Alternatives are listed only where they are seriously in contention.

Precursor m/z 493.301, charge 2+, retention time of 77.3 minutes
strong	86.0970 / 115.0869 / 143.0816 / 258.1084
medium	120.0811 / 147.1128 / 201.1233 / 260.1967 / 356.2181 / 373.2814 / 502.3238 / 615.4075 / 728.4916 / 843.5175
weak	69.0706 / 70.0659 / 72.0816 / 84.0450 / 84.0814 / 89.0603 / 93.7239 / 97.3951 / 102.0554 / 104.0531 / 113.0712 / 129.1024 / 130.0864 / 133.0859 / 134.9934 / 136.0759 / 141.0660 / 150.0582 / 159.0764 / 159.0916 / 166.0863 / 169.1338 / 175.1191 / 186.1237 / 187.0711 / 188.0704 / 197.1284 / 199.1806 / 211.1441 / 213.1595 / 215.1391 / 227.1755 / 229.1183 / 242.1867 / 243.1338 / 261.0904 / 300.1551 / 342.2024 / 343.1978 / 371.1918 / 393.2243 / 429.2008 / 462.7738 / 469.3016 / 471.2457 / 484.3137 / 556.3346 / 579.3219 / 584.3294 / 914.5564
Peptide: AADLLELLK [99%]
Calculated monoisotopic mass: 984.5855 Da
Matched intensity: 83%
Bond coverage: 8 of 8
Measured neutral mass: 984.587 Da
Residues the ladder does not order: none
Annotated peaks:
y1+	147.1128
y2+	260.1967
y3+	373.2814
y4+	502.3238
y5+	615.4075
y6+	728.4916
y7+	843.5175
y8+	914.5564
b2+	143.0816
b3+	258.1084
b4+	371.1918
y1-H2O+	129.1024
y1-NH3+	130.0864
y2-H2O+	242.1867
y4-H2O+	484.3137
a2+	115.0869
a4+	343.1978
int AD-CO	159.0764
int AD	187.0711
int LL-CO	199.1806
int DL-CO	201.1233
int LE-CO	215.1391
int LL	227.1755
int DL	229.1183
int LE	243.1338
int ADL	300.1551
int DLL	342.2024
int LLE	356.2181
int LLEL	469.3016
int DLLE	471.2457
Imm-E-H2O	84.0450
Imm-K-NH3	84.0814
Imm-L/I	86.0970
Imm-E	102.0554

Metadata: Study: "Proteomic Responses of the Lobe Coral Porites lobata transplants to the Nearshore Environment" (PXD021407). The sample is from Porites lobata. Experimental condition: material: coral fragment; extract: host S9 post-mitochondrial protein fraction, tryptic digest. The protease here was trypsin. Fragmentation was carried out by HCD, with Q Exactive as the instrument.